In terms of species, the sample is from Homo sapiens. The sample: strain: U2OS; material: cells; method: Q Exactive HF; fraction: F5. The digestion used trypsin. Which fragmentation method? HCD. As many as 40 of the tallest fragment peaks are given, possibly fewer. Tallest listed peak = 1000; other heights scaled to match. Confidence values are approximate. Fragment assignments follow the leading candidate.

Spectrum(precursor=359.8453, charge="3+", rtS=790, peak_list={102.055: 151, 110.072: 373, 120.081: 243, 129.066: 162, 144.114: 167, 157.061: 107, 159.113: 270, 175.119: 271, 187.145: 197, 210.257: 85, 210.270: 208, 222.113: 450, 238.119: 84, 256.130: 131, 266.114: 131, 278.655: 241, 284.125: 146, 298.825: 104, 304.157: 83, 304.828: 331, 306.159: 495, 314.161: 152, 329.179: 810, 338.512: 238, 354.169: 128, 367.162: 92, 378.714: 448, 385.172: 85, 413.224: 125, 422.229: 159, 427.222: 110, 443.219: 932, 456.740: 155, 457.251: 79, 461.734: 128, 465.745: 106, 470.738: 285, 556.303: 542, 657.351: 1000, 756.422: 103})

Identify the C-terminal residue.
Arginine [R].

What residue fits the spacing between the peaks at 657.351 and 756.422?
Measured gap 99.071 versus residue mass 99.068: a match to valine (V).

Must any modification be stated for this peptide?
Yes, the peptide has oxidation on M1.

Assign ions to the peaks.
  110.072 imm(H)
  175.119 y1
  222.113 y3^2+
  278.655 y4^2+
  306.159 y2
  329.179 y5^2+
  338.512 p-64^3+
  354.169 p-17^3+
  378.714 y6^2+
  413.224 y7-18^2+
  422.229 y7^2+
  443.219 y3
  456.740 y8-18^2+
  465.745 y8^2+
  556.303 y4
  657.351 y5
  756.422 y6

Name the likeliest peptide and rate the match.
M(ox)SSVTLHMR (99%)

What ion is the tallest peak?
Ion y5 is the peak at m/z 657.351: the last 5 residues (TLHMR), charge 1+.

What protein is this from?
Zinc finger protein 568 (ZNF568, Q3ZCX4), residues 374 to 382.